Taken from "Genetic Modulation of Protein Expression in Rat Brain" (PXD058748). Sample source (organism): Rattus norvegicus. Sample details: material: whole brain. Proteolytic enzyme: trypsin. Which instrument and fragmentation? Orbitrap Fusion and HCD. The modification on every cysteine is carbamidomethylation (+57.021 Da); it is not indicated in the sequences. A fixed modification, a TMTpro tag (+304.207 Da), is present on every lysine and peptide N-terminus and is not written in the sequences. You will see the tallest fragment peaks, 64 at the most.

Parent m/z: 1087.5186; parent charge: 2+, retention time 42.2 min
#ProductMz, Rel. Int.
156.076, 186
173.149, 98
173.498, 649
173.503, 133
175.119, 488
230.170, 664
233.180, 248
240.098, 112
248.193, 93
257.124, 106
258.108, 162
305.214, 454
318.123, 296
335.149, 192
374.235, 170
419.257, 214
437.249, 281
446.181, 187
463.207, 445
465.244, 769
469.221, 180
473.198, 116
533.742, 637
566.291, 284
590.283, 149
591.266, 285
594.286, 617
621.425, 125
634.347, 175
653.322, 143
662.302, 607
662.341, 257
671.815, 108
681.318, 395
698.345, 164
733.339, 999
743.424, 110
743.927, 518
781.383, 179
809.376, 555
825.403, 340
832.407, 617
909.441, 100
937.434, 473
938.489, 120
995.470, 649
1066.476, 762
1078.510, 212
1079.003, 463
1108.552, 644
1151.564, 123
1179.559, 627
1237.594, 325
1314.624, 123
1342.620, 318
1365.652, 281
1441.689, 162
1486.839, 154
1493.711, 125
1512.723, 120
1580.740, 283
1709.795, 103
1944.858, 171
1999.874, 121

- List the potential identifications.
  CESQQELYVAAQGACR
Posterior probability: 99%

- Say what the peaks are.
  y7: 733.34
b1: 465.24
b6: 1066.48
y9: 995.47
y10: 1108.55
b7: 1179.56
y8: 832.41
b2: 594.29
y6: 662.30
b4: 809.38
y1: 175.12
b5: 937.43
prec-NH3++: 1079.00
whole tag: 305.21
y4: 463.21
b3: 681.32
y11: 1237.59
b8: 1342.62
y2-NH3: 318.12
y5: 591.27
a2: 566.29
y14: 1580.74
a1: 437.25
y12: 1365.65
prec-H2O++: 1078.51
y2: 335.15
y4-NH3: 446.18
a4: 781.38
b9: 1441.69
QE internal: 258.11
a3: 653.32
y13: 1493.71
a7: 1151.56
a8: 1314.62
b10: 1512.72
ESQQ internal: 473.20
QE-H2O internal: 240.10
QQ internal: 257.12
y15: 1709.80
a5: 909.44

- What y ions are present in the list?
  y1, y2, y4, y5, y6, y7, y8, y9, y10, y11, y12, y13, y14 and y15.

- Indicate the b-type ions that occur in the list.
  b1, b2, b3, b4, b5, b6, b7, b8, b9 and b10.